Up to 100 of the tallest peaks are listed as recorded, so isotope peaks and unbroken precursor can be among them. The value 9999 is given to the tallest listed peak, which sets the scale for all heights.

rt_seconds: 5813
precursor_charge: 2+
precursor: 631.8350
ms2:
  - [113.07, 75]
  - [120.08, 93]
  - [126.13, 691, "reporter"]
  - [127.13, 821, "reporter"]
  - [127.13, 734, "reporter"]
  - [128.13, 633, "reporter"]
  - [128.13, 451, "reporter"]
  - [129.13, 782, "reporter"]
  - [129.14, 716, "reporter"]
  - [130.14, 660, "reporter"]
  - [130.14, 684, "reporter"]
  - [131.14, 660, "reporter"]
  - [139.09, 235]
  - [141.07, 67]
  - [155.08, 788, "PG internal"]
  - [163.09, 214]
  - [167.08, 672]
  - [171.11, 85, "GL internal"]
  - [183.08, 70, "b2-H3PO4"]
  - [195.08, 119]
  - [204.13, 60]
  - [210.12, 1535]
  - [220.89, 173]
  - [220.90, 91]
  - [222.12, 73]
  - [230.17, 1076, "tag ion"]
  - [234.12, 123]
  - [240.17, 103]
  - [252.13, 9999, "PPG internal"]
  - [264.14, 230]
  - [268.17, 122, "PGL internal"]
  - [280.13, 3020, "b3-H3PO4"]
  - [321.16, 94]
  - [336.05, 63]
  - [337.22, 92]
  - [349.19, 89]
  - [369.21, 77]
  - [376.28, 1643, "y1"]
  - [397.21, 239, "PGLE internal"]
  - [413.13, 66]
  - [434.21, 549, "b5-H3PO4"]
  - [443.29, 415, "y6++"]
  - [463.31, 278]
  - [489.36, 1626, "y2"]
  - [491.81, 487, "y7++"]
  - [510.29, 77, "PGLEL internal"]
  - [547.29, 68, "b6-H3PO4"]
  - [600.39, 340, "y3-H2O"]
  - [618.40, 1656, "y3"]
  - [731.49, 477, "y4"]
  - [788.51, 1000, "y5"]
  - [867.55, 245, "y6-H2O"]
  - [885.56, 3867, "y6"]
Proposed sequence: [Acetyl]-AS[Phospho]PPGLELK[TMT6plex]
Chance of being right: 0.99
Next best: none found
Calculated monoisotopic mass: 1261.6522 Da
Error: +2.6 ppm
Explained intensity: 88%
Taxon: Mus musculus
Residues the ladder does not order: A1-S2

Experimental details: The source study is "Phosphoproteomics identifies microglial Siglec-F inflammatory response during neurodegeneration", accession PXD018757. The sample was taken from Mus musculus. Proteolysis was carried out with trypsin. The fragments were produced by HCD.